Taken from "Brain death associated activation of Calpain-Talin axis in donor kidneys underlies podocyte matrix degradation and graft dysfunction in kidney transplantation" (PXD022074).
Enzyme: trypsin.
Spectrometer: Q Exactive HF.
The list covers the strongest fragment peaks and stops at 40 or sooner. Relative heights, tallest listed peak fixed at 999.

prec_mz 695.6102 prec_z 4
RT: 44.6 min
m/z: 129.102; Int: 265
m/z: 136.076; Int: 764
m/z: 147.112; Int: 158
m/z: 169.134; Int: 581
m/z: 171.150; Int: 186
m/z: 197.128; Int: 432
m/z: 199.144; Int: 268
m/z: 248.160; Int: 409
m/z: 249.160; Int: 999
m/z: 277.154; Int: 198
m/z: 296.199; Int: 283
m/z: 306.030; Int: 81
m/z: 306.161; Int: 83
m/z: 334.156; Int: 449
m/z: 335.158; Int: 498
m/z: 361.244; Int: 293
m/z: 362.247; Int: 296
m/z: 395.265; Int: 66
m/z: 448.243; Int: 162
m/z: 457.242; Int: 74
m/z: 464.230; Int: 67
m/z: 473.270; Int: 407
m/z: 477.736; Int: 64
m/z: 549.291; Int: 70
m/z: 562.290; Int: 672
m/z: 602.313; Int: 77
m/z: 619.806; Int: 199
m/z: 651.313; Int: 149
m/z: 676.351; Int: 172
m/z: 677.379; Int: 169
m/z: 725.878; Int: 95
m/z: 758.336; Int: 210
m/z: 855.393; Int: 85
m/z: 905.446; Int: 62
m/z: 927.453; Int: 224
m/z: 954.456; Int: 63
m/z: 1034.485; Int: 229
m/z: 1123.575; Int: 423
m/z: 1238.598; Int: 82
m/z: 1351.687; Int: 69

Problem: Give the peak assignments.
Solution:
  147.112 y1
  248.160 y2
  473.270 y4
  602.313 y5
  927.453 y8
  464.230 y8++
  1123.575 y10
  562.290 y10++
  1238.598 y11
  619.806 y11++
  1351.687 y12
  676.351 y12++
  725.878 y13++
  277.154 b2
  905.446 b8
  1034.485 b9
  129.102 y1-H2O
  249.160 a2
  169.134 PV-CO internal
  171.150 VV-CO internal
  197.128 PV internal
  199.144 VV internal
  296.199 PVV internal
  395.265 PVVV internal
  457.242 EKQA internal
  651.313 PVSTHE internal
  136.076 imm Y

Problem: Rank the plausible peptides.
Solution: YIDGEKQAEPVVVLDPVSTHEPQTK
Reliability: very strong

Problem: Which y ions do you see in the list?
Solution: y1, y2, y4, y5, y8, y10, y11, y12 and y13.

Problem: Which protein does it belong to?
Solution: Shootin-1 (SHTN1, A0MZ66), residues 569 to 593.

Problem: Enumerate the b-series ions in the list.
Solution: b2, b8 and b9.

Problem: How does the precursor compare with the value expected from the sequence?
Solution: That is an error of +1.5 ppm, since the calculated m/z is 695.6092.